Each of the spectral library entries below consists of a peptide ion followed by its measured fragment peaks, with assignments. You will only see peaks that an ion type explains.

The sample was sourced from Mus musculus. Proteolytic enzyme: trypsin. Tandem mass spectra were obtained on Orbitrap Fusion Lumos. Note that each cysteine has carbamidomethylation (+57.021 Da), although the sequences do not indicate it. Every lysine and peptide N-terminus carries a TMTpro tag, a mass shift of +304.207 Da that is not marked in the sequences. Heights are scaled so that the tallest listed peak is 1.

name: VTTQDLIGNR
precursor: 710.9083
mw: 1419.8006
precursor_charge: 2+
mass_to_charge: [112.087, 158.092, 175.119, 272.135, 289.161, 305.214, 329.157, 345.141, 346.183, 376.287, 404.282, 446.188, 459.268, 505.329, 572.351, 670.355, 687.377, 849.462, 916.482, 962.544, 1017.531]
RelativeIntensity: [0.069, 0.133, 0.694, 0.158, 0.079, 0.744, 0.094, 0.096, 0.110, 0.244, 0.363, 0.174, 0.084, 0.085, 1.000, 0.095, 0.078, 0.502, 0.114, 0.136, 0.201]
ann: ["R-NH3 immonium", "y1-NH3", "y1", "y2-NH3", "y2", "cleaved tag", "y3-NH3", "int(TQD)", "y3", "a1", "b1", "int(TTQD)", "y4", "b2", "y5", "y6-NH3", "y6", "b5", "y8", "b6", "y9"]
Certainty: near certain, 99%

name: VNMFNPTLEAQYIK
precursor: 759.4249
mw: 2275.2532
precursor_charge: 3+
mass_to_charge: [120.080, 136.075, 171.112, 181.097, 199.107, 200.103, 212.102, 243.133, 262.118, 305.214, 404.282, 441.233, 451.319, 518.325, 564.403, 649.365, 727.467, 768.439, 796.435, 838.499, 855.525, 882.483, 910.476, 926.558, 1090.561, 1108.573]
RelativeIntensity: [0.363, 0.172, 0.088, 0.160, 0.081, 0.061, 0.055, 0.125, 0.084, 0.287, 0.183, 0.087, 1.000, 0.226, 0.562, 0.507, 0.404, 0.072, 0.458, 0.103, 0.118, 0.095, 0.881, 0.071, 0.069, 0.078]
ann: ["F immonium", "Y immonium", "int(PT-CO)", "int(PT-H2O)", "int(PT)", "int(AQ)", "int(NP)", "int(LE)", "int(FN)", "cleaved tag", "b1", "int(PTLE)", "y1", "b2", "y2", "b3", "y3", "a4", "b4", "y4-NH3", "y4", "a5", "b5", "y5", "b7-H2O", "b7"]
Certainty: near certain, 99%